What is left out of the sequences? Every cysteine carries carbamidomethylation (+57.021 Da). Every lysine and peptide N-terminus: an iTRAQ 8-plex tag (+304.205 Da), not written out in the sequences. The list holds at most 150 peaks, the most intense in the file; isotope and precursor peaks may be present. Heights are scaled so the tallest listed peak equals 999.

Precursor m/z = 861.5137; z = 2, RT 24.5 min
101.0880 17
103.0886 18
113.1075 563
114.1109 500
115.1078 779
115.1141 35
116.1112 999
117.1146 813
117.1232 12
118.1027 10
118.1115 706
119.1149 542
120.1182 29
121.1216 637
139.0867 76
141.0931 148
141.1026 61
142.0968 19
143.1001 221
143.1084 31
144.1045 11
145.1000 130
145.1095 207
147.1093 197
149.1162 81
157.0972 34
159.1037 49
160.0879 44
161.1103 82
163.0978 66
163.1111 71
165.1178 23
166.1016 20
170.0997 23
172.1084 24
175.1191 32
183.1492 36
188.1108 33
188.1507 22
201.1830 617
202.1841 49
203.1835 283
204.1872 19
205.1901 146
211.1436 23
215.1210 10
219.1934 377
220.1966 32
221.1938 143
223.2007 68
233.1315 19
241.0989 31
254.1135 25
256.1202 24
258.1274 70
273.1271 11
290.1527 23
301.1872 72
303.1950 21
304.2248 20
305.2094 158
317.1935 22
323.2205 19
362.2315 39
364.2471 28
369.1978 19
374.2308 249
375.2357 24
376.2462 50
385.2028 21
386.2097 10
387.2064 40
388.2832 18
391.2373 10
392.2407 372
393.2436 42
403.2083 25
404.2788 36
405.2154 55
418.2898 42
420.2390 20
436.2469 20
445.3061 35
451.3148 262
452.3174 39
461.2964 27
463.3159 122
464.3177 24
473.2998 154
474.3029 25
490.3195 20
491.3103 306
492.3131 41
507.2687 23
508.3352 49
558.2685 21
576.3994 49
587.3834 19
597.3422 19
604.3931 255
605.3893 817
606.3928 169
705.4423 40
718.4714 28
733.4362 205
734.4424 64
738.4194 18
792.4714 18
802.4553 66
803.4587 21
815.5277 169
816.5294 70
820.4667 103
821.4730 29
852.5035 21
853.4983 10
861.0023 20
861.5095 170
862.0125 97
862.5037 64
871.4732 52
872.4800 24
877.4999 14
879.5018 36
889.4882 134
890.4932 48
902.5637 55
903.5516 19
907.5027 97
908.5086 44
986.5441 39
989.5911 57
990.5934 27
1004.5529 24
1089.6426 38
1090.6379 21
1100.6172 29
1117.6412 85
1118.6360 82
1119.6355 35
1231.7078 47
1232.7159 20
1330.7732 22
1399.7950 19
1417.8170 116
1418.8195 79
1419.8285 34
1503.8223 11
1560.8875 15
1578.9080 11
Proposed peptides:
- SVLESSPLPGK, 0.99
Molecular formula: C63[13C]14H132N18[15N]2O23; Monoisotopic mass: 1721.0185 Da; Error: -3.3 ppm; Bonds covered: 10 of 10; Protein match: DNA gyrase subunit B (gyrB, B0JVQ2); Protein positions: 399-409
Identified fragments: y(1) 451.31, y(2) 508.34, y(3) 605.39, y(4) 718.47, y(5) 815.53, y(6) 902.56, y(7) 989.59, y(9) 1231.71, y(10) 1330.77, b(1) 392.24, b(2) 491.31, b(3) 604.39, b(4) 733.44, b(5) 820.47, b(6) 907.50, b(7) 1004.55, b(8) 1117.64, y(8)-H2O 1100.62, b(2)-H2O 473.30, b(5)-H2O 802.46, b(6)-H2O 889.49, b(7)-H2O 986.54, a(1) 364.25, a(2) 463.32, a(3) 576.40, a(4) 705.44, a(5) 792.47, a(6) 879.50, a(8) 1089.64, parent-H2O 2+ 852.50, parent 2+ 861.51, internal PL-CO 183.15, internal PL 211.14, internal SSPL 385.20, cleaved tag 305.21, reporter ion 113.11, reporter ion 114.11, reporter ion 115.11, reporter ion 115.11, reporter ion 116.11, reporter ion 117.11, reporter ion 118.10, reporter ion 118.11, reporter ion 119.11, reporter ion 120.12, reporter ion 121.12, internal SSPL isotope 386.21, b(1) isotope 393.24, y(1) isotope 452.32, a(2) isotope 464.32, b(2)-H2O isotope 474.30, b(2) isotope 492.31, y(3) isotope 606.39, b(4) isotope 734.44, b(5)-H2O isotope 803.46, y(5) isotope 816.53, b(5) isotope 821.47, parent 2+ isotope 862.01, b(6)-H2O isotope 890.49, b(6) isotope 908.51, y(7) isotope 990.59, a(8) isotope 1090.64, b(8) isotope 1118.64, b(8) 2nd isotope 1119.64, y(9) isotope 1232.72

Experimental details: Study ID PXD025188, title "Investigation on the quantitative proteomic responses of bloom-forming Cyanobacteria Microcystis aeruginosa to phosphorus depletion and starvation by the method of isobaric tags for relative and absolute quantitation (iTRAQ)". The biological material was derived from Microcystis aeruginosa. The study asks how phosphorus limitation changes the proteome of the bloom-forming cyanobacterium Microcystis aeruginosa FACHB-905 and its microcystin production. Cultures were grown for 7 days at 5.4, 0.054 or 0 mg/L phosphorus, and biological replicates were combined in one 8-plex iTRAQ experiment. The runs are the 15 SCX fractions of that single labelled mixture. The sample: strain: FACHB-905; material: cells; medium: BG-11 with varied phosphorus; time: 7 days; mixed conditions: phosphorus 5.4 mg/L (2 replicates), 0.054 mg/L (3 replicates), 0 mg/L (3 replicates); fraction: SCX fraction 6. The enzyme used for digestion was trypsin. The spectra come from Q Exactive HF, and fragmentation was by HCD.